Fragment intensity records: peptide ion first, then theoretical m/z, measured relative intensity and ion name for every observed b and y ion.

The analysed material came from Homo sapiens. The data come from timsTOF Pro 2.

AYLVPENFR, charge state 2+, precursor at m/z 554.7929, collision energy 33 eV
235.108 / 6094 b2 | 348.192 / 6523 b3
447.260 / 4856 b4 | 544.313 / 7427 b5
565.273 / 5669 y4 | 662.326 / 10000 y5
673.356 / 7856 b6 | 761.394 / 8525 y6
874.478 / 3572 y7

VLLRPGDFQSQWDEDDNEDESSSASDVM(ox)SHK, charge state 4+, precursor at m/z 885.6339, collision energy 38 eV
482.345 / 6304 b4 | 489.221 / 4385 y9(2+)
513.790 / 8721 b9(2+) | 518.239 / 7437 y4
557.306 / 6997 b10(2+) | 579.398 / 5073 b5
617.308 / 6948 y5 | 621.336 / 9854 b11(2+)
698.288 / 4729 y13(2+) | 751.446 / 5469 b7
771.889 / 7881 b13(2+) | 819.367 / 7686 y7
819.831 / 8916 y15(2+) | 836.410 / 8325 b14(2+)
877.344 / 6108 y16(2+) | 890.404 / 4827 y8
893.923 / 5269 b15(2+) | 898.515 / 6602 b8
934.858 / 5566 y17(2+) | 951.437 / 7437 b16(2+)
977.436 / 4531 y9 | 999.379 / 8027 y18(2+)
1026.573 / 4089 b9 | 1056.893 / 7144 y19(2+)
1113.605 / 2463 b10 | 1149.932 / 8228 y20(2+)
1151.500 / 3350 y11 | 1241.664 / 10000 b11

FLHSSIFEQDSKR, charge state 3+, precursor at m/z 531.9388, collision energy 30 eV
317.169 / 3467 y5(2+) | 390.246 / 3254 y3
398.219 / 4419 b3 | 485.251 / 2637 b4
505.273 / 10000 y4 | 555.283 / 1971 y9(2+)
572.283 / 4038 b5 | 598.799 / 3706 y10(2+)
633.331 / 5986 y5 | 667.328 / 3516 y11(2+)
685.367 / 3992 b6 | 762.374 / 4346 y6
832.435 / 3491 b7 | 909.442 / 3491 y7
961.478 / 2280 b8 | 1109.559 / 1996 y9
1204.563 / 1188 b10